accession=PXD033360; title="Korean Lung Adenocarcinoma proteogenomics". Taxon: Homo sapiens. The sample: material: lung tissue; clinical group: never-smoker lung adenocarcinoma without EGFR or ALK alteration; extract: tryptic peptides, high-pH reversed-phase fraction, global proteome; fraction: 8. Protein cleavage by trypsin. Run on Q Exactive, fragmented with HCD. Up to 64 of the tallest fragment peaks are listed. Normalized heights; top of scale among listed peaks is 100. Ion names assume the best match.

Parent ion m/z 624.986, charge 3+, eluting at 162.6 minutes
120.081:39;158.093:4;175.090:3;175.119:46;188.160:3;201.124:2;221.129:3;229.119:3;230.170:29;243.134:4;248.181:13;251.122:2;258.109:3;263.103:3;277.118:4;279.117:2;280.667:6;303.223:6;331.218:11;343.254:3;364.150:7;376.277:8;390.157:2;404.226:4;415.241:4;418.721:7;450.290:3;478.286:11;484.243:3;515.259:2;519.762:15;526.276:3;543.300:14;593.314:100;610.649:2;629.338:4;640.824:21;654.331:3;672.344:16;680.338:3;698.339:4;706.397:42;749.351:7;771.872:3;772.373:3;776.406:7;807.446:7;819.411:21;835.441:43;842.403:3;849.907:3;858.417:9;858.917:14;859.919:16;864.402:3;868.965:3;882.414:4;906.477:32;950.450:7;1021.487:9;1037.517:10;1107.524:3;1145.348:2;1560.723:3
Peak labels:
175.119	y1
280.667	y4^2
418.721	y6^2
484.243	y7^2
519.762	y8^2
640.824	y10^2
698.339	y11^2
771.872	y12^2
331.218	b1
478.286	b2
593.314	b3
706.397	b4
835.441	b5
906.477	b6
1037.517	b7
158.093	y1-NH3
415.241	y3-NH3
543.300	y4-NH3
672.344	y5-NH3
819.411	y6-NH3
950.450	y7-NH3
1021.487	y8-NH3
303.223	a1
450.290	a2
807.446	a5
201.124	internal-DL-CO
229.119	internal-DL
243.134	internal-LE
251.122	internal-MF-CO
258.109	internal-EQ
263.103	internal-FD
277.118	internal-FE
279.117	internal-MF
515.259	internal-EQTR
120.081	imm F
230.170	intact tag
772.373	y12^2+i
Interpretation: (tmt)-TFDLEAMFEQTRR
Probability correct: 99%
PTMs: a TMT 6/10/11-plex tag on the N-terminus
Monoisotopic mass: 1871.9403 Da
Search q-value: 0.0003
Source protein: WD repeat-containing protein 70 (WDR70, Q9NW82)
Residues: 36-48
Order not fixed by the main ion series: F8-E9, Q10-R12